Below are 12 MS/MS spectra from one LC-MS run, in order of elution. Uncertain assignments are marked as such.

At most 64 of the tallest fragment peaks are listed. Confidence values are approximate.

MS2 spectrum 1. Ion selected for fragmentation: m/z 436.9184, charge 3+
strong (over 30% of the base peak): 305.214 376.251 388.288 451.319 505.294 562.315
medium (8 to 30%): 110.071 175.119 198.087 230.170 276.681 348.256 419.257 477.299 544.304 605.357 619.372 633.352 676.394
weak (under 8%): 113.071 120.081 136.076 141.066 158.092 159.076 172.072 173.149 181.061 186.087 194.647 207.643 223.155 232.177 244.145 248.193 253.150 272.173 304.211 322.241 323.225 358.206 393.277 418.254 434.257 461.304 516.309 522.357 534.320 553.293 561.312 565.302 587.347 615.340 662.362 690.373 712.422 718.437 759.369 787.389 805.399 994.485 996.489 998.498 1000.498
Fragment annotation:
451.319 y1
522.357 y2
619.372 y3
676.394 y4
376.251 b1
505.294 b2
562.315 b3
633.352 b4
690.373 b5
787.389 b6
544.304 b3-H2O
615.340 b4-H2O
348.256 a1
477.299 a2
534.320 a3
605.357 a4
186.087 internal GAG
305.214 tag ion
Peptide matches:
  (+304.21)-AEGAGD(-18.01)AK(+304.21): probable
PTMs: a TMTpro tag on the N-terminus, dehydration on D6 and a TMTpro tag on K8; Elemental formula: C44[13C]14H95N11[15N]4O18; Calculated monoisotopic mass: 1307.7331 Da; Protein match: Non-histone chromosomal protein HMG-17 (Hmgn2, P09602)

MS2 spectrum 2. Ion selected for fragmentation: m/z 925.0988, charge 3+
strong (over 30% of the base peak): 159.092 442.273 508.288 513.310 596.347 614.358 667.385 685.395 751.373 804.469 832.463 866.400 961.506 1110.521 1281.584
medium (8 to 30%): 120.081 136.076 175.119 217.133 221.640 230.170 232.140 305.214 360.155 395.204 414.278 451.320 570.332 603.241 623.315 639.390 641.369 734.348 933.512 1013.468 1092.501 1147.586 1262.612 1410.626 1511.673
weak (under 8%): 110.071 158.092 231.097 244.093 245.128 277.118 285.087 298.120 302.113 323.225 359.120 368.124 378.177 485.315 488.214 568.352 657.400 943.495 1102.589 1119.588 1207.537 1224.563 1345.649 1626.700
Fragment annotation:
175.119 y1
232.140 y2
395.204 y3
508.288 y4
623.315 y5
751.373 y6
866.400 y7
1013.468 y8
1110.521 y9
1224.563 y10
1281.584 y11
1410.626 y12
1511.673 y13
1626.700 y14
442.273 b1
221.640 b1 2+
513.310 b2
614.358 b3
685.395 b4
832.463 b5
961.506 b6
1147.586 b7
1262.612 b8
158.092 y1-NH3
378.177 y3-NH3
734.348 y6-NH3
1092.501 y9-H2O
1207.537 y10-NH3
596.347 b3-H2O
667.385 b4-H2O
943.495 b6-H2O
1345.649 b9-H2O
414.278 a1
485.315 a2
657.400 a4
804.469 a5
933.512 a6
1119.588 a7
217.133 internal PF-CO
231.097 internal TE
244.093 internal DQ
245.128 internal PF
277.118 internal FE
302.113 internal WD
359.120 internal DQD
360.155 internal PFD
488.214 internal PFDQ
603.241 internal PFDQD
110.071 H immonium
120.081 F immonium
136.076 Y immonium
159.092 W immonium
305.214 tag ion
Peptide matches:
  (+304.21)-HATAFEWDTEGNPFDQDIYGR: secure
PTMs: a TMTpro tag on the N-terminus; Elemental formula: C118[13C]7H174N30[15N]2O40; Calculated monoisotopic mass: 2772.2741 Da; Protein match: Serpin H1 (Serpinh1, P19324)

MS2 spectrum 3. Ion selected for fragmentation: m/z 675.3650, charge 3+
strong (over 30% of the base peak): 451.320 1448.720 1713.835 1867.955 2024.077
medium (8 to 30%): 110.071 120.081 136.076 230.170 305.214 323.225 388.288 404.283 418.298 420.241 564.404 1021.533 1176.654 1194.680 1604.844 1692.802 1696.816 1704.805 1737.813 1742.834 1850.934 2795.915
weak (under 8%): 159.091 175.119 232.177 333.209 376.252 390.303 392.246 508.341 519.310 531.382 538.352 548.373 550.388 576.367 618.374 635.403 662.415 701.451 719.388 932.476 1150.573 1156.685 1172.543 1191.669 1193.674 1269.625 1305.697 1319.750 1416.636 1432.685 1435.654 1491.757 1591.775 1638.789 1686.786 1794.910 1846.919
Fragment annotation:
451.320 y1
564.404 y2
1176.654 y7
1305.697 y8
1491.757 y10
1604.844 y11
420.241 b1
719.388 b4
392.246 a1
2024.077 prec
136.076 Y immonium
305.214 tag ion
Peptide matches:
  (+304.21)-DLGEEALNEYLK(+304.21) plus a sodium ion in place of a proton (+21.982 Da), site not determined: probable
Protein match: Mitochondrial 10-formyltetrahydrofolate dehydrogenase (Aldh1l2, Q8K009)

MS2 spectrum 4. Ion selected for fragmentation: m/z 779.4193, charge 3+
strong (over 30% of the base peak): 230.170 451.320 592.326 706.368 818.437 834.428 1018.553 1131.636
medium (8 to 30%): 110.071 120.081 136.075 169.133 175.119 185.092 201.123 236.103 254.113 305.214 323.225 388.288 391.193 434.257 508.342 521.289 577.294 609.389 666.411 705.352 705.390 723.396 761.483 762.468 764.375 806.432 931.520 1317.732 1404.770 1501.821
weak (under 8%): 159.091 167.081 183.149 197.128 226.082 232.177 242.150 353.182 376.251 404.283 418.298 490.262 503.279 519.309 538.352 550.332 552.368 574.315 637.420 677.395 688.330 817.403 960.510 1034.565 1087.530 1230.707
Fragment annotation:
175.119 y1
391.193 y3
490.262 y4
577.294 y5
705.352 y6
353.182 y6 2+
818.437 y7
931.520 y8
1018.553 y9
1131.636 y10
1230.707 y11
1317.732 y12
1404.770 y13
1501.821 y14
434.257 b1
521.289 b2
592.326 b3
706.368 b4
834.428 b5
688.330 y6-NH3
806.432 y15-H2O 2+
503.279 b2-H2O
574.315 b3-H2O
817.403 b5-NH3
1087.530 b8-H2O
167.081 internal PS-H2O
185.092 internal PS
201.123 internal LS
242.150 internal LQ
305.214 tag ion
Peptide matches:
  (+304.21)-ESANQPSSVLSLLQSVSER selected as M+1: secure
PTMs: a TMTpro tag on the N-terminus; Elemental formula: C92[13C]7H168N26[15N]2O36; Calculated monoisotopic mass: 2334.2352 Da; Protein match: Beta/gamma crystallin domain-containing protein 3 (Crybg3, Q80W49)

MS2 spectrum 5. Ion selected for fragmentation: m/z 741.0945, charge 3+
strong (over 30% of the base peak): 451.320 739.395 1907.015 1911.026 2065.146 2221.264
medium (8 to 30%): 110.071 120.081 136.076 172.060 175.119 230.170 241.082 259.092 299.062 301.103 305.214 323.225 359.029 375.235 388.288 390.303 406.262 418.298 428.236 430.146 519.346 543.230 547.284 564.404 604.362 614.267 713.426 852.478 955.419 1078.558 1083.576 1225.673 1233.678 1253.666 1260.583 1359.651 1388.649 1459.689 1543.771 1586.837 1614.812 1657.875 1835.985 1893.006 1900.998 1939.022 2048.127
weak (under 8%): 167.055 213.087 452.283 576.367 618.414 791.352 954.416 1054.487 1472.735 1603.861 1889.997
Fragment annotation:
451.320 y1
564.404 y2
1233.678 y7
1603.861 y10
406.262 b1
519.346 b2
618.414 b3
1253.666 b8
1657.875 b11
1586.837 y10-NH3
1225.673 a8
2221.264 prec
136.076 Y immonium
305.214 tag ion
Peptide matches:
  (+304.21)-TIVQLENEIYQIK(+304.21) plus a sodium ion in place of a proton (+21.982 Da), site not determined: uncertain

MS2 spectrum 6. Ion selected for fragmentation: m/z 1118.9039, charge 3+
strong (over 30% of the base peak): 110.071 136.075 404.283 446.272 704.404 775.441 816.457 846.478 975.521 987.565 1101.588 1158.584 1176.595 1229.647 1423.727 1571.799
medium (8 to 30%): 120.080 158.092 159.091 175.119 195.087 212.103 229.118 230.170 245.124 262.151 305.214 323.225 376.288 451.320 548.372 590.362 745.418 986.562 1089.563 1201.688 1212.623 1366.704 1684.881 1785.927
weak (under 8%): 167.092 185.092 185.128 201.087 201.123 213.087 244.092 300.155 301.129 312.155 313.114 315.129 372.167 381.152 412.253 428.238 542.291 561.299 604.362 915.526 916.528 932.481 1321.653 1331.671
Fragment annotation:
175.119 y1
262.151 y2
446.272 y4
561.299 y5
745.418 y7
816.457 y8
915.526 y9
986.562 y10
1101.588 y11
1229.647 y12
1366.704 y13
1423.727 y14
404.283 b1
590.362 b2
704.404 b3
775.441 b4
846.478 b5
975.521 b6
1089.563 b7
1176.595 b8
158.092 y1-NH3
245.124 y2-NH3
542.291 y11-H2O 2+
1212.623 y12-NH3
1158.584 b8-H2O
1321.653 b9-H2O
376.288 a1
167.092 internal GH-CO
185.128 internal AL
195.087 internal GH
201.087 internal AE
201.123 internal LS
229.118 internal VE
244.092 internal EN
300.155 internal ALD
301.129 internal WN
315.129 internal AEN
372.167 internal WNA
381.152 internal HQD
110.071 H immonium
120.080 F immonium
136.075 Y immonium
159.091 W immonium
305.214 tag ion
916.528 y9 isotope
987.565 y10 isotope
Peptide matches:
  (+304.21)-VWNAAENSYVETLFGHQDAVAALDALSR selected as M+3: secure
PTMs: a TMTpro tag on the N-terminus; Elemental formula: C143[13C]7H228N38[15N]2O47; Calculated monoisotopic mass: 3350.6856 Da; Protein match: U3 small nucleolar RNA-interacting protein 2 (Rrp9, Q91WM3)

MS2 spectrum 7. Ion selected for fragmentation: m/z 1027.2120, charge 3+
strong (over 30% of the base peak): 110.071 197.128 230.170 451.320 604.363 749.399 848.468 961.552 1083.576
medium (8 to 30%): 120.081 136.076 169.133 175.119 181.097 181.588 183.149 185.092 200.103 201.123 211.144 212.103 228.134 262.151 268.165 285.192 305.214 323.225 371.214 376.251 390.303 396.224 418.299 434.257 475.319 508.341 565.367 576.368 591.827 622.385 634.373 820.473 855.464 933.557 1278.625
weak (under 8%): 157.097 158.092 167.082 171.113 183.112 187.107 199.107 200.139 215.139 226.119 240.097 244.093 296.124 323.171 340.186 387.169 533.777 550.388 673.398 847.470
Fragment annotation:
451.320 y1
508.341 y2
622.385 y3
1278.625 y9
434.257 b1
634.373 b3
749.399 b4
848.468 b5
961.552 b6
820.473 a5
933.557 a6
268.165 internal PVA
396.224 internal PVAQ
305.214 tag ion
Peptide matches:
  (+304.21)-ESLDVIPVAQLLSMPSDQDNNGK(+304.21) selected as M+1: probable
  (+304.21)-ESLDVIPVAQ(+0.98)LLSMPSDQDNNGK(+304.21): outside chance
PTMs: a TMTpro tag on the N-terminus and a TMTpro tag on K23; Elemental formula: C120[13C]14H222N30[15N]4O45S; Calculated monoisotopic mass: 3077.6200 Da; Protein match: Osteopontin (Spp1, P10923)

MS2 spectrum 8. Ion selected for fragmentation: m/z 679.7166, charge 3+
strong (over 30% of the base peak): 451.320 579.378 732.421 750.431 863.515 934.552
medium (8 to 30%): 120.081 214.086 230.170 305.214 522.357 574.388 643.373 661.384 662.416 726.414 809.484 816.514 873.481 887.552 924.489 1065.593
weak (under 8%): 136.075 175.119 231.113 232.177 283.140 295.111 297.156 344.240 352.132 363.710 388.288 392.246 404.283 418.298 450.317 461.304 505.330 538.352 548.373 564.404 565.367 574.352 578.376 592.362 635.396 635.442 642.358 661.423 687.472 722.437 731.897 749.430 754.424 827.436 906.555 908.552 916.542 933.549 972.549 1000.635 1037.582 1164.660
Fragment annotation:
451.320 y1
522.357 y2
579.378 y3
726.414 y4
363.710 y4 2+
873.481 y5
972.549 y6
392.246 b1
505.330 b2
592.362 b3
750.431 b5
863.515 b6
934.552 b7
1065.593 b8
1164.660 b9
662.416 y4-CH4SO
809.484 y5-CH4SO
908.552 y6-CH4SO
574.352 b3-H2O
661.384 b4-H2O
732.421 b5-H2O
916.542 b7-H2O
722.437 a5
906.555 a7
295.111 internal FM(+15.99)
352.132 internal FM(+15.99)G
120.081 F immonium
305.214 tag ion
Peptide matches:
  (+304.21)-SISSALAMVFM(+15.99)GAK(+304.21): secure
PTMs: a TMTpro tag on the N-terminus, oxidation on M11 and a TMTpro tag on K14; Elemental formula: C78[13C]14H155N17[15N]4O25S2; Calculated monoisotopic mass: 2036.1296 Da

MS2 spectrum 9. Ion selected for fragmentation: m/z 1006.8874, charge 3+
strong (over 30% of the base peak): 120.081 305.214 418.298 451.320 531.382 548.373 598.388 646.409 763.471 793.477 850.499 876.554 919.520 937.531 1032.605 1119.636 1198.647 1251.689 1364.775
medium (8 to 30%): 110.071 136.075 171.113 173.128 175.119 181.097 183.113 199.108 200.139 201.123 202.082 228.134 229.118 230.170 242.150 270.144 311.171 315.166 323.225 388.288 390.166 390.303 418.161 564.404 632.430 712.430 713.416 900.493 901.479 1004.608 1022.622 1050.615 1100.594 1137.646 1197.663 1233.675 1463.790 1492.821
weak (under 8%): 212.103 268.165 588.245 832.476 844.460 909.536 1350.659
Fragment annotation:
451.320 y1
598.388 y2
713.416 y3
844.460 y4
901.479 y5
1198.647 y8
418.298 b1
531.382 b2
646.409 b3
793.477 b4
850.499 b5
937.531 b6
1050.615 b7
1137.646 b8
1251.689 b9
1364.775 b10
1492.821 b11
919.520 b6-H2O
1032.605 b7-H2O
1119.636 b8-H2O
1233.675 b9-H2O
390.303 a1
909.536 a6
1022.622 a7
171.113 internal PT-CO
173.128 internal SL-CO
181.097 internal PT-H2O
183.113 internal SL-H2O
199.108 internal PT
200.139 internal NL-CO
201.123 internal SL
202.082 internal SN
228.134 internal NL
229.118 internal LD
242.150 internal LQ
315.166 internal LSN
120.081 F immonium
305.214 tag ion
Peptide matches:
  (+304.21)-LLDFGSLSNLQVTQPTVGMN(+0.98)FK(+304.21): probable
PTMs: a TMTpro tag on the N-terminus, deamidation on N20 and a TMTpro tag on K22; Elemental formula: C124[13C]14H222N28[15N]4O40S; Calculated monoisotopic mass: 3017.6393 Da; Protein match: Small ribosomal subunit protein eS17 (Rps17, P63276)

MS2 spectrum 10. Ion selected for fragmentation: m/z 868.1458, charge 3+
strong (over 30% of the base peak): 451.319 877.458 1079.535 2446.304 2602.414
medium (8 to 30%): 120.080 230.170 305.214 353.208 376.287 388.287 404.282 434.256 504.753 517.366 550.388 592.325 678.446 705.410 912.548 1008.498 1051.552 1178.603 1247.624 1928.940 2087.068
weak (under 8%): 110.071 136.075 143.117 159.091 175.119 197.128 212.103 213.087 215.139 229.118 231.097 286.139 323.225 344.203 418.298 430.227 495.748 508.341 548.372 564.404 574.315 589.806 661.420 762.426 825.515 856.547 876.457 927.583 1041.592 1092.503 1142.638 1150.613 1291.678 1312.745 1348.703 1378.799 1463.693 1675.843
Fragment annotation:
451.319 y1
508.341 y2
1247.624 y9
1463.693 y11
1675.843 y13
404.282 b1
517.366 b2
856.547 b5
927.583 b6
376.287 a1
2602.414 prec
305.214 tag ion
Peptide matches:
  (+304.21)-VLPLEALVTDAGEVTEMGK(+304.21) plus a sodium ion in place of a proton (+21.982 Da), site not determined: uncertain

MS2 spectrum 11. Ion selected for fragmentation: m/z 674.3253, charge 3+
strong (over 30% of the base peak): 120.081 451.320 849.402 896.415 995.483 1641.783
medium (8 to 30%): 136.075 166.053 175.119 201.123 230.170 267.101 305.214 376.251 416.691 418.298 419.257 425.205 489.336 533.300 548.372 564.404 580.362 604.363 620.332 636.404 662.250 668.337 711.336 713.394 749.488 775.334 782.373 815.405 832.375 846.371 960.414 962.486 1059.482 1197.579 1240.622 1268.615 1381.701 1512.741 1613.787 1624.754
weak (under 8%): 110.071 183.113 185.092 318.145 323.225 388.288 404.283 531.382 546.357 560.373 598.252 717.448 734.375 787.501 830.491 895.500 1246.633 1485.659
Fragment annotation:
166.053 y1
267.101 y2
662.250 y5
775.334 y6
846.371 y7
960.414 y8
1059.482 y9
419.257 b1
533.300 b2
620.332 b3
734.375 b4
849.402 b5
962.486 b6
1246.633 b9
1641.783 b12
598.252 y5-CH4SO
711.336 y6-CH4SO
782.373 y7-CH4SO
896.415 y8-CH4SO
995.483 y9-CH4SO
832.375 b5-NH3
1624.754 b12-NH3
1613.787 a12
305.214 tag ion
Peptide matches:
  (+304.21)-NNSNDIVNAIMELTM(+15.99) plus a sodium ion in place of a proton (+21.982 Da), site not determined: probable
Protein match: Nascent polypeptide-associated complex subunit alpha (Naca, Q60817)

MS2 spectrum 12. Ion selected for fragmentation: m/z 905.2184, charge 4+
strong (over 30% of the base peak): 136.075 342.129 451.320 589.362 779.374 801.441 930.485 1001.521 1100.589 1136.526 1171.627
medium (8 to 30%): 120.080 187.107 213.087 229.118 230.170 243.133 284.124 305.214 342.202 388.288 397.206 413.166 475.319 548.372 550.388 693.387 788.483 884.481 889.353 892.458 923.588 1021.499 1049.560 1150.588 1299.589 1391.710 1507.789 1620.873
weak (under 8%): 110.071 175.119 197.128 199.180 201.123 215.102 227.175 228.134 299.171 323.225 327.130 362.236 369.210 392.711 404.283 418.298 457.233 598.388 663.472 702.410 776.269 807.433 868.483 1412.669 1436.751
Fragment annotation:
451.320 y1
550.388 y2
663.472 y3
923.588 y5
1436.751 y9
1507.789 y10
1620.873 y11
779.374 b4
892.458 b5
1021.499 b6
1136.526 b7
1299.589 b8
1412.669 b9
342.202 internal IVE
110.071 H immonium
136.075 Y immonium
305.214 tag ion
Peptide matches:
  (+304.21)-SEEELEDYIVEIEILATC(+57.02)DHPYIVK(+304.21) selected as M+2: probable
PTMs: a TMTpro tag on the N-terminus, carbamidomethylation on C18 and a TMTpro tag on K25; Elemental formula: C150[13C]14H257N31[15N]4O53S; Calculated monoisotopic mass: 3614.8563 Da; Protein match: Serine/threonine-protein kinase 10 (Stk10, O55098)

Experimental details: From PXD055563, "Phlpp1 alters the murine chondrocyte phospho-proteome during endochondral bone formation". The material is from Mus musculus. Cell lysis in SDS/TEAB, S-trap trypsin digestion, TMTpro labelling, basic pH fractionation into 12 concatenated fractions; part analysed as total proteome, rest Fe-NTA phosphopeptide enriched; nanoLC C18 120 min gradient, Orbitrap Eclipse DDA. Sample details: material: chondrocytes; extract: total protein (unenriched); fraction: 07. Proteins were proteolysed with trypsin.